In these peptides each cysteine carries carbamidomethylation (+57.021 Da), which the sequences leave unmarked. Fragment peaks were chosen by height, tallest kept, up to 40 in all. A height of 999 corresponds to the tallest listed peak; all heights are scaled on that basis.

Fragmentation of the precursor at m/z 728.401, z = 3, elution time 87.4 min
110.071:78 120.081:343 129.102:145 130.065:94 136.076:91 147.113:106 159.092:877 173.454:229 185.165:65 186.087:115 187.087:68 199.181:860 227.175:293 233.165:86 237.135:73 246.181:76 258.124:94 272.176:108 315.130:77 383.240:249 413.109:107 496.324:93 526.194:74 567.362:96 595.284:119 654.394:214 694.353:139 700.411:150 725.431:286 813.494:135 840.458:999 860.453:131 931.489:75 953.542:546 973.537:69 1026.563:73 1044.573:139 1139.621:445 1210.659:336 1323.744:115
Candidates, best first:
* LLGQEATFLAWIDASALHVK (prob. 0.99)
Modifications: none
Bonds covered: 13 of 19
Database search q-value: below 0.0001
Protein: cysteine-S-conjugate beta-lyase (SMUL_2060, A0AA86DZX9)
Protein positions: 308-327
Organism: Sulfurospirillum multivorans
Observed mass: 2182.181 Da
Order taken from the database: G3-F8
Fragment matches:
mz,ion
110.071,H immonium
120.081,F immonium
129.102,y1-H2O
147.113,y1
159.092,W immonium
186.087,internal GQ
199.181,a2
227.175,b2
237.135,internal HV
246.181,y2
258.124,internal AW
315.130,internal GQE
383.240,y3
496.324,y4
567.362,y5
654.394,y6
725.431,y7
840.458,y8
860.453,b8
953.542,y9
973.537,b9
1026.563,b10-H2O
1044.573,b10
1139.621,y10
1210.659,y11
1323.744,y12

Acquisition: Species listed for the study: Sulfurospirillum multivorans and Sulfurospirillum cavolei NBRC 109482. Sample conditions: material: cells; extract: crude extract, short SDS gel cleanup. Enzymatic digestion was performed using trypsin. Acquisition details: instrument Orbitrap Fusion, fragmentation HCD.